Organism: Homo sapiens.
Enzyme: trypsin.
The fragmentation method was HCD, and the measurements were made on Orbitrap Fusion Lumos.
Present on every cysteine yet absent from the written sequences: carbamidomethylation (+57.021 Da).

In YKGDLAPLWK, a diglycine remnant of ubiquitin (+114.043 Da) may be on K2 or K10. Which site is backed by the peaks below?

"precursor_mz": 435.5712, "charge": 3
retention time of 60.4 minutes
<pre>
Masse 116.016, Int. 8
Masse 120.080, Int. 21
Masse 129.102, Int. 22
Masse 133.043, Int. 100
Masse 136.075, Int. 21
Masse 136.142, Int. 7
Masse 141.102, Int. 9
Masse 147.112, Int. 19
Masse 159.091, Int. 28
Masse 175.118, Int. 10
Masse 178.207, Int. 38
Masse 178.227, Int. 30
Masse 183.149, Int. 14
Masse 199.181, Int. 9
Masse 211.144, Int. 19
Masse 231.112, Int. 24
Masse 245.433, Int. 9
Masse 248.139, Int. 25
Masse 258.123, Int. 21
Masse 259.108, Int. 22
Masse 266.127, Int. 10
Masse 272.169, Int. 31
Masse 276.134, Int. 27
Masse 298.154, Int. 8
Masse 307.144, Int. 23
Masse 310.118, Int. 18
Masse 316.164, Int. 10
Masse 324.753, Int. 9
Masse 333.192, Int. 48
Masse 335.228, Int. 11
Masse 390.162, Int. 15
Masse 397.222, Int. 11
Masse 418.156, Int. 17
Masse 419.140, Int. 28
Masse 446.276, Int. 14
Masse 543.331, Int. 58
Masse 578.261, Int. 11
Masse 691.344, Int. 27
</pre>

Site: K2. Peptide: YK[+114.0429]GDLAPLWK. A modification at K2 accounts for y4 2+ at 272.169, y2 at 333.192 and y4 at 543.331, whereas one at K10 does not.

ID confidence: 0.99
Annotated peaks: 147.112: y1, 333.192: y2, 446.276: y3, 543.331: y4, 272.169: y4 2+, 578.261: b4, 691.344: b5, 129.102: y1-H2O, 316.164: y2-NH3, 397.222: internal-PLW, 136.075: imm. Y, 159.091: imm. W